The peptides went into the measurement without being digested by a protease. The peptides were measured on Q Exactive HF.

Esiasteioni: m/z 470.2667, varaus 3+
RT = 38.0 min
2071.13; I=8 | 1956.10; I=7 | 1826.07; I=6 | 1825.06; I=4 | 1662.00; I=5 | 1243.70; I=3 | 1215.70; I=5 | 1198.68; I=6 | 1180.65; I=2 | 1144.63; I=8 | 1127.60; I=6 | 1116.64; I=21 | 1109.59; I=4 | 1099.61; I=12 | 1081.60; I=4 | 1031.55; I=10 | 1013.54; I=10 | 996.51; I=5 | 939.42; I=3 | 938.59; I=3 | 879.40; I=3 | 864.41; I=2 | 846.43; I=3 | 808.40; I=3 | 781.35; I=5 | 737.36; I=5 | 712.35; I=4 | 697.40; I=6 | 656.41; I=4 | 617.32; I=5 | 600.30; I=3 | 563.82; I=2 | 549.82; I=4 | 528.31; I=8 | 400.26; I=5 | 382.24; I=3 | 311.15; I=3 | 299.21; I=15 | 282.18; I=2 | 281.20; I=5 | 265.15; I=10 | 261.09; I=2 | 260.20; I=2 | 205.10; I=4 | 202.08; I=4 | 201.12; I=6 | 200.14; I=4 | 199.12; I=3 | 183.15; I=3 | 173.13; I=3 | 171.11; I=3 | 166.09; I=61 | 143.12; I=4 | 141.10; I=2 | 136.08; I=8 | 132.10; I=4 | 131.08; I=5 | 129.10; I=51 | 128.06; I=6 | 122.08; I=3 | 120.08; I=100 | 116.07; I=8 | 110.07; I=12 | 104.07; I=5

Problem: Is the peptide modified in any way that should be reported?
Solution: None to report.

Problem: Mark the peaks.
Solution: y1 +F at 166.09; y2 +V at 265.15; b2 +KA at 200.14; b3 +V at 299.21; b4 +T at 400.26; b5 +Q at 528.31; b6 +K at 656.41; b10 at 1031.55; b11 +L at 1144.63; b12 +V at 1243.70; b3-H2O at 281.20; b3-NH3 at 282.18; b3-H2O++ at 141.10; b4-H2O at 382.24; b10-H2O at 1013.54; b11-NH3 at 1127.60; b11-H2O++ at 563.82; a11 at 1116.64; a12 at 1215.70; int AV-CO at 143.12; int AV at 171.11; int VT-CO at 173.13; int VT at 201.12; int SN at 202.08; imm(F) at 120.08

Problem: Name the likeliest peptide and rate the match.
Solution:
- KAVTQKSSNSLVF (99%)

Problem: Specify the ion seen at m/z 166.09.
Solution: The ion observed at m/z 166.09 is y1. It represents the last residue (F), charge 1+.

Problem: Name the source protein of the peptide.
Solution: Ribonucleases P/MRP protein subunit POP1 (POP1, Q99575, Homo sapiens), residues 120 to 132.